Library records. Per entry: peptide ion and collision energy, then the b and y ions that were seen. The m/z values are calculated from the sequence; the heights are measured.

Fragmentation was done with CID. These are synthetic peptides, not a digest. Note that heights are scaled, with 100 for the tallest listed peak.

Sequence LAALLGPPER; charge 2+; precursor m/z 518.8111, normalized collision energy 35
```
  185.13 <3> [b2]
  256.17 <8> [b3]
  304.16 <2> [y2]
  369.25 <21> [b4]
  426.75 <6> [y8++]
  482.33 <65> [b5]
  498.27 <70> [y4]
  539.36 <48> [b6]
  555.29 <100> [y5]
  668.37 <30> [y6]
  733.46 <3> [b8]
  781.46 <5> [y7]
  852.49 <8> [y8]
```

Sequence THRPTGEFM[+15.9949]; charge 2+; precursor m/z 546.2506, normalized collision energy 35
```
  166.05 <26> [y1]
  239.11 <45> [b2]
  313.12 <54> [y2]
  325.67 <2> [b6++]
  390.19 <16> [b7++]
  395.21 <96> [b3]
  427.20 <6> [y7++]
  442.16 <2> [y3]
  463.73 <96> [b8++]
  492.27 <9> [b4]
  495.73 <34> [y8++]
  499.19 <7> [y4]
  593.32 <11> [b5]
  600.23 <3> [y5]
  650.34 <11> [b6]
  697.29 <100> [y6]
  779.38 <87> [b7]
  853.39 <94> [y7]
  926.45 <82> [b8]
```

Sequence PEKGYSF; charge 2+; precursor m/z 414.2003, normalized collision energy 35
```
  166.09 <100> [y1]
  206.61 <14> [b4++]
  227.10 <40> [b2]
  253.12 <69> [y2]
  288.14 <5> [b5++]
  301.15 <1> [y5++]
  331.66 <24> [b6++]
  355.20 <29> [b3]
  365.67 <6> [y6++]
  473.20 <2> [y4]
  575.28 <45> [b5]
  601.30 <91> [y5]
  662.31 <98> [b6]
  730.34 <82> [y6]
```

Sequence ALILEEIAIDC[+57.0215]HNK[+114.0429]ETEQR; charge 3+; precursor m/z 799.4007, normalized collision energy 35
```
  298.21 <10> [b3]
  303.18 <5> [y2]
  411.30 <5> [b4]
  432.22 <1> [y3]
  452.73 <1> [y6++]
  509.75 <3> [y7++]
  533.27 <5> [y4]
  540.34 <6> [b5]
  578.28 <7> [y8++]
  658.29 <21> [y9++]
  662.31 <6> [y5]
  669.38 <15> [b6]
  715.81 <46> [y10++]
  746.88 <3> [b13++]
  772.35 <61> [y11++]
  782.47 <16> [b7]
  807.87 <16> [y12++]
  853.50 <18> [b8]
  864.41 <38> [y13++]
  867.95 <4> [b14++]
  904.45 <3> [y6]
  928.93 <34> [y14++]
  932.47 <2> [b15++]
  966.59 <9> [b9]
  982.99 <1> [b16++]
  993.45 <97> [y15++]
  1018.49 <4> [y7]
  1047.51 <5> [b17++]
  1049.99 <100> [y16++]
  1081.61 <2> [b10]
  1106.54 <41> [y17++]
  1111.54 <2> [b18++]
  1155.55 <2> [y8]
  1315.58 <1> [y9]
```

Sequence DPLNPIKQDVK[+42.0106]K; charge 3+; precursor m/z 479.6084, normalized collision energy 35
```
  147.11 <2> [y1]
  213.09 <8> [b2]
  317.22 <5> [y2]
  326.17 <14> [b3]
  330.19 <5> [y5++]
  394.24 <12> [y6++]
  416.29 <9> [y3]
  440.21 <21> [b4]
  450.78 <3> [y7++]
  453.76 <21> [b8++]
  499.31 <100> [y8++]
  511.27 <7> [b9++]
  531.31 <11> [y4]
  537.27 <2> [b5]
  556.33 <75> [y9++]
  560.80 <2> [b10++]
  612.87 <78> [y10++]
  645.86 <4> [b11++]
  650.35 <11> [b6]
  659.37 <14> [y5]
  661.40 <3> [y11++]
  778.45 <4> [b7]
  787.47 <3> [y6]
```

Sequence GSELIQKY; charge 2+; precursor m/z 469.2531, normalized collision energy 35
```
  145.06 <3> [b2]
  182.08 <64> [y1]
  274.10 <13> [b3]
  310.18 <43> [y2]
  378.72 <33> [b7++]
  387.19 <48> [b4]
  397.23 <12> [y6++]
  438.23 <63> [y3]
  440.74 <19> [y7++]
  500.27 <47> [b5]
  551.32 <53> [y4]
  628.33 <38> [b6]
  664.40 <26> [y5]
  756.43 <100> [b7]
  793.45 <10> [y6]
```

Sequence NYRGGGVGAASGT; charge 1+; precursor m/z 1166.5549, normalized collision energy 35
```
  406.19 <5> [y5]
  434.21 <43> [b3]
  463.21 <4> [y6]
  491.24 <11> [b4]
  548.26 <10> [b5]
  562.28 <5> [y7]
  605.28 <10> [b6]
  619.30 <3> [y8]
  676.33 <24> [y9]
  704.35 <11> [b7]
  733.35 <26> [y10]
  761.37 <18> [b8]
  832.41 <23> [b9]
  889.45 <55> [y11]
  903.44 <27> [b10]
  990.48 <37> [b11]
  1047.50 <100> [b12]
  1052.51 <63> [y12]
```

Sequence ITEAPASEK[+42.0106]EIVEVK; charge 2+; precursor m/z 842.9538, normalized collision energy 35
```
  246.18 <1> [y2]
  344.18 <3> [b3]
  375.22 <9> [y3]
  415.22 <14> [b4]
  474.29 <8> [y4]
  583.31 <4> [b6]
  587.38 <4> [y5]
  635.85 <50> [y11++]
  670.34 <3> [b7]
  671.37 <20> [y12++]
  716.42 <5> [y6]
  735.89 <9> [y13++]
  786.41 <5> [y14++]
  799.38 <4> [b8]
  886.52 <7> [y7]
  969.49 <3> [b9]
  1015.57 <7> [y8]
  1098.53 <4> [b10]
  1102.60 <15> [y9]
  1173.64 <6> [y10]
  1211.62 <8> [b11]
  1270.69 <100> [y11]
  1310.68 <14> [b12]
  1341.73 <12> [y12]
  1439.73 <6> [b13]
  1470.77 <4> [y13]
  1538.79 <5> [b14]
```

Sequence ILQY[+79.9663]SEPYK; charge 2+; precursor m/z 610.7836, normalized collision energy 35
```
  227.18 <20> [b2]
  310.18 <2> [y2]
  355.23 <13> [b3]
  407.23 <29> [y3]
  497.70 <100> [y7++]
  536.27 <8> [y4]
  554.24 <45> [y8++]
  598.26 <11> [b4]
  623.30 <14> [y5]
  685.30 <2> [b5]
  814.34 <13> [b6]
  866.33 <60> [y6]
  911.39 <1> [b7]
  994.39 <83> [y7]
  1074.45 <7> [b8]
  1107.48 <6> [y8]
```

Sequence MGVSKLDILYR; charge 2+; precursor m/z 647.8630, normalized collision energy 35
```
  189.07 <3> [b2]
  288.14 <8> [b3]
  338.18 <9> [y2]
  375.17 <11> [b4]
  451.27 <14> [y3]
  460.78 <8> [y7++]
  503.26 <9> [b5]
  504.30 <26> [y8++]
  553.83 <19> [y9++]
  564.35 <52> [y4]
  582.34 <36> [y10++]
  616.35 <21> [b6]
  679.38 <54> [y5]
  731.38 <26> [b7]
  792.46 <100> [y6]
  844.46 <9> [b8]
  920.56 <31> [y7]
  957.54 <8> [b9]
  1007.59 <40> [y8]
  1106.66 <2> [y9]
  1120.61 <6> [b10]
  1163.68 <5> [y10]
```

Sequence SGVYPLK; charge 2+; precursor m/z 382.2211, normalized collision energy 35
```
  145.06 <12> [b2]
  147.11 <4> [y1]
  244.13 <31> [b3]
  260.20 <1> [y2]
  260.66 <3> [y4++]
  310.19 <17> [y5++]
  338.71 <4> [y6++]
  357.25 <24> [y3]
  407.19 <8> [b4]
  504.25 <2> [b5]
  520.31 <100> [y4]
  617.33 <8> [b6]
  619.38 <47> [y5]
  676.40 <8> [y6]
```